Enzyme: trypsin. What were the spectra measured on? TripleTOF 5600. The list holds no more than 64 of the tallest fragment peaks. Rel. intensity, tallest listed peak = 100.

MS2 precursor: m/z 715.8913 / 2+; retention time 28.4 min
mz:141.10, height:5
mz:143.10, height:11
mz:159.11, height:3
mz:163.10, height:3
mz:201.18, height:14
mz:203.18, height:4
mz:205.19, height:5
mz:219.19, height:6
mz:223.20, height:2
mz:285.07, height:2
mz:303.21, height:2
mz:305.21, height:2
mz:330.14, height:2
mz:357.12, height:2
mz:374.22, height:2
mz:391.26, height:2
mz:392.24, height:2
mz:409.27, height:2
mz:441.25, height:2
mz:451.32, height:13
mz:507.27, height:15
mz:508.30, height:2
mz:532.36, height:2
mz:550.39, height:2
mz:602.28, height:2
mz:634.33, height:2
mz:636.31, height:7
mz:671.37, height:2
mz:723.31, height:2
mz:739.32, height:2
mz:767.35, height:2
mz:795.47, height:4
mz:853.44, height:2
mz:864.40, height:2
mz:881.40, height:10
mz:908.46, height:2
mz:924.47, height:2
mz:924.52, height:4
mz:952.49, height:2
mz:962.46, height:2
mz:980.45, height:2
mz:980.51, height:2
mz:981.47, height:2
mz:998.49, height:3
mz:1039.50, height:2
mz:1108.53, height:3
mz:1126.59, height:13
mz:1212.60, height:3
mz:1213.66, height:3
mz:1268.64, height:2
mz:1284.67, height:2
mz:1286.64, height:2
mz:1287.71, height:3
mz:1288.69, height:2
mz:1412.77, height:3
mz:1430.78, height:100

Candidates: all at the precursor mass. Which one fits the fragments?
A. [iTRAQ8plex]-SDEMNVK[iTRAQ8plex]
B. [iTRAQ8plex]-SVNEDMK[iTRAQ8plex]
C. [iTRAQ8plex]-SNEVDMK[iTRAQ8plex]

Select A ([iTRAQ8plex]-SDEMNVK[iTRAQ8plex]). Ion types: b and y; matched: 9 for A, 2 for B and 2 for C.

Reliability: firm
Peak assignments: 1430.78: p | 507.27: b2 | 451.32: y1 | 881.40: b5 | 636.31: b3 | 924.52: y5 | 795.47: y4 | 392.24: b1 | 767.35: b4 | 305.21: intact tag | 550.39: y2 | 962.46: b6-H2O